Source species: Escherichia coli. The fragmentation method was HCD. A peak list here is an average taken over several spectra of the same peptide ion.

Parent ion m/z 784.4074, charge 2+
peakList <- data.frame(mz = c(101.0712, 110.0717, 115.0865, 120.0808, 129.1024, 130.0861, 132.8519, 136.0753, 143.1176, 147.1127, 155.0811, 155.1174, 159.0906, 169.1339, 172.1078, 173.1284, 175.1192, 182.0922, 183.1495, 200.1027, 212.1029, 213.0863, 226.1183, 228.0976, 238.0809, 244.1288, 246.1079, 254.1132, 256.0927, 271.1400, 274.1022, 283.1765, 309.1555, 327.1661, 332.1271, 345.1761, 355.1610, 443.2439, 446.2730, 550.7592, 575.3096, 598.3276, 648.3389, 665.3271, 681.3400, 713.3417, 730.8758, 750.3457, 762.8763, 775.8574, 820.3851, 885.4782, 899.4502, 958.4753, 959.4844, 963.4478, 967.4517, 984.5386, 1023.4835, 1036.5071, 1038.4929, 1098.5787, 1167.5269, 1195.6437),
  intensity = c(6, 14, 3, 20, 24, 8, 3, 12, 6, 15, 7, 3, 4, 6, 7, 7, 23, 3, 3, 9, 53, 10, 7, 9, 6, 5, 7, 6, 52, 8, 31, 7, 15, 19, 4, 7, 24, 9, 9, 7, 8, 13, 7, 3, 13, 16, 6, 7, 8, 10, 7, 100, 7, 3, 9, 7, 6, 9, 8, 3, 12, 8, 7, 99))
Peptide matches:
- N[Deamidated]GTVPNVPNVEVTAR [almost certain]
Elemental formula: C66H110N20O24 | Explained intensity: 53% | Backbone bonds with an ion: 8 of 14 | Residues whose order the peaks leave open: N1-T3, P8-V10, V12-A14
Peak labels: 175.1192: y1, 212.1029: int. PN, 246.1079: a3, 256.0927: b3-H2O, 274.1022: b3, 355.1610: b4-H2O, 443.2439: y8(2+), 446.2730: y4, 575.3096: y5, 598.3276: y11(2+), 665.3271: b7-H2O, 885.4782: y8, 984.5386: y9, 1098.5787: y10, 1195.6437: y11